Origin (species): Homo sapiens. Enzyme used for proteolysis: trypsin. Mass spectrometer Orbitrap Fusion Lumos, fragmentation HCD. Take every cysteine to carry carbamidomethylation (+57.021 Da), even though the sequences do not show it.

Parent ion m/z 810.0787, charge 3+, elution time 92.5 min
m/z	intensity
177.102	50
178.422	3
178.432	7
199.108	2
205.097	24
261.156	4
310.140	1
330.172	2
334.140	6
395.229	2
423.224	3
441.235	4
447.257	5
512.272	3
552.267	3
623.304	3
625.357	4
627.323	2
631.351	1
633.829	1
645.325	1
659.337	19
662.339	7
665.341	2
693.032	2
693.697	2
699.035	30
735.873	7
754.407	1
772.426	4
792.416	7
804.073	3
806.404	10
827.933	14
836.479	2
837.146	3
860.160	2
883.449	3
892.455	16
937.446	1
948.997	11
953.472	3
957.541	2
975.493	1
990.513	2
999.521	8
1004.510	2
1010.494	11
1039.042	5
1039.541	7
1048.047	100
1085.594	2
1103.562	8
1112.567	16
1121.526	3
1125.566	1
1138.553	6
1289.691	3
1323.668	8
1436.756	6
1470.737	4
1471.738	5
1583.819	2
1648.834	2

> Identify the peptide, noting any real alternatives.
GFEPTLEALFGKQGFFPDSVNK
Posterior probability: 0.99

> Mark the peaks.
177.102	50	a2
178.422	3	?
178.432	7	?
199.108	2	int. PT
205.097	24	b2
261.156	4	y2
310.140	1	?
330.172	2	y6^2
334.140	6	b3
395.229	2	?
423.224	3	?
441.235	4	int. EPTL
447.257	5	y4
512.272	3	int. PTLEA
552.267	3	?
623.304	3	?
625.357	4	int. PTLEAL
627.323	2	?
631.351	1	?
633.829	1	y11^2
645.325	1	b6
659.337	19	y6
662.339	7	y12^2
665.341	2	?
693.032	2	?
693.697	2	?
699.035	30	y19^3
735.873	7	y13^2
754.407	1	?
772.426	4	?
792.416	7	y14^2
804.073	3	parent-H2O^3
806.404	10	y7
827.933	14	y15^2
836.479	2	?
837.146	3	?
860.160	2	?
883.449	3	y16-H2O^2
892.455	16	y16^2
937.446	1	?
948.997	11	y17^2
953.472	3	y8
957.541	2	?
975.493	1	?
990.513	2	y18-H2O^2
999.521	8	y18^2
1004.510	2	?
1010.494	11	y9
1039.042	5	y19-H2O^2
1039.541	7	y19-NH3^2
1048.047	100	y19^2
1085.594	2	?
1103.562	8	y20-H2O^2
1112.567	16	y20^2
1121.526	3	y10-NH3
1125.566	1	?
1138.553	6	y10
1289.691	3	?
1323.668	8	y12
1436.756	6	?
1470.737	4	y13
1471.738	5	y13 M+1
1583.819	2	y14
1648.834	2	?